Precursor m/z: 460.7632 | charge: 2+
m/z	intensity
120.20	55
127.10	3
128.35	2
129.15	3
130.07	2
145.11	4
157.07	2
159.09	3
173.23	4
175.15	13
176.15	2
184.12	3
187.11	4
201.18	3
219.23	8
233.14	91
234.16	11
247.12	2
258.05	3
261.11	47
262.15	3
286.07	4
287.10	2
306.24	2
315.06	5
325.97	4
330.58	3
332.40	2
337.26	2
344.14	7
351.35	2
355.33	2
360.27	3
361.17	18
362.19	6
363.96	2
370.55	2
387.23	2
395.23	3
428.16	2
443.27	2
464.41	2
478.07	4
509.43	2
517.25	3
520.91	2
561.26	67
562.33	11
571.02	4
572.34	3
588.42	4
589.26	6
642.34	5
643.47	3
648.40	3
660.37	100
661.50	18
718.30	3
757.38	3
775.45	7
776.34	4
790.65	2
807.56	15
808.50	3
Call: LFVTVGER [near certain]
Modifications: none
Precursor error: -0.9 ppm
Matched intensity: 75%
Bonds covered: 5 of 7
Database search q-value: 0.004
Ion assignments: 120.20 imm F | 157.07 y1-H2O | 175.15 y1 | 233.14 a2 | 261.11 b2 | 344.14 y3-NH3 | 360.27 b3 | 361.17 y3 | 362.19 y3 isotope | 561.26 y5 | 562.33 y5 isotope | 642.34 y6-H2O | 643.47 y6-H2O isotope | 660.37 y6 | 661.50 y6 isotope | 807.56 y7 | 808.50 y7 isotope

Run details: Organism(s): Methylorubrum extorquens PA1. Sample conditions: strain: PA1; material: bacterial cells. Digestion of the proteins employed trypsin. The mass spectrometer used was Orbitrap Fusion, with HCD as the fragmentation method. Fragments were measured at unit resolution, so match them within 0.5 m/z.